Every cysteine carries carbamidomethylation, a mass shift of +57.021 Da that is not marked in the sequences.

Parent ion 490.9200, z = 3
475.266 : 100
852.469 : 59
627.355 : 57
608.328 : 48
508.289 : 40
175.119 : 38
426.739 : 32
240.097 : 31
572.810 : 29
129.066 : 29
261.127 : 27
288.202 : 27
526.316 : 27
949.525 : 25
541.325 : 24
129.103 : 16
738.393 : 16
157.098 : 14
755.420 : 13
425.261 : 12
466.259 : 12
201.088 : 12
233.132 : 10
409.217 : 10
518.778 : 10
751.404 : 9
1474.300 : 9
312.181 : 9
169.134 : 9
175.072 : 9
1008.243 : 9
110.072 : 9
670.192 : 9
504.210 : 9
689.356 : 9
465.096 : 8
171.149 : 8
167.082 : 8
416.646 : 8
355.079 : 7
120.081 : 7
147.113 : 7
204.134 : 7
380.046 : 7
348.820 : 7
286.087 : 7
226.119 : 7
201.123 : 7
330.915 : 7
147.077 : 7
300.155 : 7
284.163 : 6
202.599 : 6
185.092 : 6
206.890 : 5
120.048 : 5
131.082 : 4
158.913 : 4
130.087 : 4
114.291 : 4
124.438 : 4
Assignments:
110.072 → imm H
147.077 → a(2)
157.098 → internal SP-CO
167.082 → internal SP-H2O
175.072 → b(2)
175.119 → y(1)
185.092 → internal SP
201.123 → internal LS
226.119 → internal PQ
233.132 → internal M(ox)L-CO
261.127 → internal M(ox)L
312.181 → y(2)
425.261 → y(3)
426.739 → y(7)++
466.259 → y(8)-H2O++
475.266 → y(8)++
504.210 → b(5)-H2O
518.778 → y(9)++
526.316 → y(4)
627.355 → y(5)
738.393 → y(6)-NH3
755.420 → y(6)
852.469 → y(7)
949.525 → y(8)
Plausible peptides:
  SSM(ox)LSPPQTTLHR 99%
Mods: oxidation on M3 | Elemental formula: C61H103N19O21S | Precursor mass error: +5.8 ppm | Share of listed intensity explained: 54% | Bond coverage: 10 of 12 | Protein: Myocyte-specific enhancer factor 2A (MEF2A, Q02078) | Organism: Homo sapiens

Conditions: The sample analysed here came from Homo sapiens. Fragmentation was carried out by HCD.